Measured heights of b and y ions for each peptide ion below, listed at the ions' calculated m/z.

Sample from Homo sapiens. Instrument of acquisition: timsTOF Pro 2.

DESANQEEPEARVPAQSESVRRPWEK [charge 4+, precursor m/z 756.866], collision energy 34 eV
```text
(245.077,772) <b(2)>
(332.109,860) <b(3)>
(645.247,649) <b(6)>
(785.410,851) <y(13)²⁺>
(903.333,360) <b(8)>
(912.995,1000) <y(15)²⁺>
```

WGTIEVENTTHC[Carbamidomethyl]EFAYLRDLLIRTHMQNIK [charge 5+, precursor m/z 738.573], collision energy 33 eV
```text
(345.156,1000) <b(3)>
(683.903,777) <y(11)²⁺>
(686.351,754) <b(6)>
(957.541,154) <y(15)²⁺>
(1027.547,531) <y(8)>
(1211.130,423) <y(19)²⁺>
```

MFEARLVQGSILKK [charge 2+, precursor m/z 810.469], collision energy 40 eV
```text
(275.208,465) <y(2)>
(279.116,1000) <b(2)>
(388.292,373) <y(3)>
(408.159,346) <b(3)>
(501.376,336) <y(4)>
(588.408,475) <y(5)>
(635.297,194) <b(5)>
(645.429,300) <y(6)>
(847.449,277) <b(7)>
(975.508,166) <b(8)>
(1032.530,300) <b(9)>
(1119.562,355) <b(10)>
(1232.646,428) <b(11)>
(1345.730,226) <b(12)>
(1473.825,304) <b(13)>
```

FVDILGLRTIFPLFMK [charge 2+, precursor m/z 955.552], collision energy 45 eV
```text
(278.153,1000) <y(2)>
(362.171,540) <b(3)>
(425.222,865) <y(3)>
(538.306,976) <y(4)>
(588.339,548) <b(5)>
(635.359,865) <y(5)>
(645.361,341) <b(6)>
(782.427,714) <y(6)>
(996.559,143) <y(8)>
(1015.594,571) <b(9)>
(1128.678,325) <b(10)>
(1275.746,920) <b(11)>
(1322.765,373) <y(11)>
(1485.883,254) <b(13)>
(1632.951,770) <b(14)>
```

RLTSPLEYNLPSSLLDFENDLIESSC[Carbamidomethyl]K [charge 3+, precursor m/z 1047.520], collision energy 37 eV
```text
(307.143,299) <y(2)>
(394.175,358) <y(3)>
(458.272,457) <b(4)>
(481.208,744) <y(4)>
(537.783,567) <b(9)²⁺>
(594.325,555) <b(10)²⁺>
(610.250,693) <y(5)>
(668.409,370) <b(6)>
(723.334,287) <y(6)>
(729.883,563) <b(13)²⁺>
(785.359,496) <y(13)²⁺>
(786.425,547) <b(14)²⁺>
(797.452,354) <b(7)>
(836.418,220) <y(7)>
(841.901,335) <y(14)²⁺>
(842.967,1000) <b(15)²⁺>
(900.481,343) <b(16)²⁺>
(951.445,224) <y(8)>
(960.515,398) <b(8)>
(974.015,339) <b(17)²⁺>
(977.459,390) <y(17)²⁺>
(1034.001,402) <y(18)²⁺>
(1038.536,476) <b(18)²⁺>
(1065.488,185) <y(9)>
(1074.558,421) <b(9)>
(1095.557,193) <b(19)²⁺>
(1187.642,575) <b(10)>
(1194.531,197) <y(10)>
(1209.613,256) <b(21)²⁺>
(1266.155,366) <b(22)²⁺>
(1330.676,366) <b(23)²⁺>
(1341.599,343) <y(11)>
(1342.144,256) <y(23)²⁺>
(1374.192,299) <b(24)²⁺>
(1385.660,244) <y(24)²⁺>
(1417.708,311) <b(25)²⁺>
(1456.626,504) <y(12)>
(1458.759,106) <b(13)>
```

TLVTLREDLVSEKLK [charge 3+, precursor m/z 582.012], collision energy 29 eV
```text
(314.207,142) <b(3)>
(352.221,220) <y(6)²⁺>
(415.255,290) <b(4)>
(464.759,172) <b(8)²⁺>
(604.366,387) <y(5)>
(608.848,155) <y(10)²⁺>
(665.390,347) <y(11)²⁺>
(703.435,292) <y(6)>
(715.914,770) <y(12)²⁺>
(765.448,1000) <y(13)²⁺>
(799.462,220) <b(14)²⁺>
(816.519,188) <y(7)>
(821.991,210) <y(14)²⁺>
(928.510,228) <b(8)>
(1041.594,170) <b(9)>
```